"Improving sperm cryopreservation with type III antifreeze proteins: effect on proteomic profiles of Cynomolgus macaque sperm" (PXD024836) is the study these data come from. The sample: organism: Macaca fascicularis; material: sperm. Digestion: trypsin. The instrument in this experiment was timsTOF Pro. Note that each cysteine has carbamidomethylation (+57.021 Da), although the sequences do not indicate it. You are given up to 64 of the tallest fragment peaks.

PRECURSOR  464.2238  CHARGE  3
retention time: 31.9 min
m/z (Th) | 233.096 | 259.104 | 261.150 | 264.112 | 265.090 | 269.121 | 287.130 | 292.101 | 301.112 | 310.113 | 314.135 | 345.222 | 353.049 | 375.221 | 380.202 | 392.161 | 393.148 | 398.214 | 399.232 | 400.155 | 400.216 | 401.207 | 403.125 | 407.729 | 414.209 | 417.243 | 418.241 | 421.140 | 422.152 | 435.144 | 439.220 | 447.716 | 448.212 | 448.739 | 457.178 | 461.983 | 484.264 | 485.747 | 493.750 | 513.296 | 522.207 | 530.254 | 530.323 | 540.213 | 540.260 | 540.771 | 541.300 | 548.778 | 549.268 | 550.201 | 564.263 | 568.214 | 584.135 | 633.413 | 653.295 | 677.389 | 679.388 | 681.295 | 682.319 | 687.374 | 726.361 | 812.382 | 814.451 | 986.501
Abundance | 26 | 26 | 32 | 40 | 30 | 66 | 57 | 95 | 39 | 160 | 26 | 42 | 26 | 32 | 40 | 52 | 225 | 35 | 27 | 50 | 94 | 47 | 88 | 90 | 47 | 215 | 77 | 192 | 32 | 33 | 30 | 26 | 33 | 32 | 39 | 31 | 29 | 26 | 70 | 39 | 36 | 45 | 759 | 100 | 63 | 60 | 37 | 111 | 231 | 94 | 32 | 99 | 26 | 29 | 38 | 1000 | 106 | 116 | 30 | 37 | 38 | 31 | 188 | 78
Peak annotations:
- y3+ +LER, 417.243
- y4+ +L, 530.323
- y5+ +F, 677.389
- y6+ +H, 814.451
- y6++, 407.729
- y8+ +GD, 986.501
- y8++, 493.750
- y2-NH3+, 287.130
- y3-H2O+, 399.232
- y3-NH3+, 400.216
- y4-NH3+, 513.296
- y9-H2O++, 548.778
- y9-NH3++, 549.268
- b2-H2O+, 259.104
- int QGD, 301.112
- int GDH, 310.113
- int HFL, 398.214
- int DHF, 400.155
- int GDHF, 457.178
Proposed peptide: EFQGDHFLLER
How sure: secure
Mods: none; Monoisotopic mass: 1389.6677 Da; Intensity explained: 57%; Cleavages seen: 5 of 10; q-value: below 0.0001; Measured neutral mass: 1389.650 Da; Residues whose order the peaks leave open: E1-Q3, G4-D5, L9-R11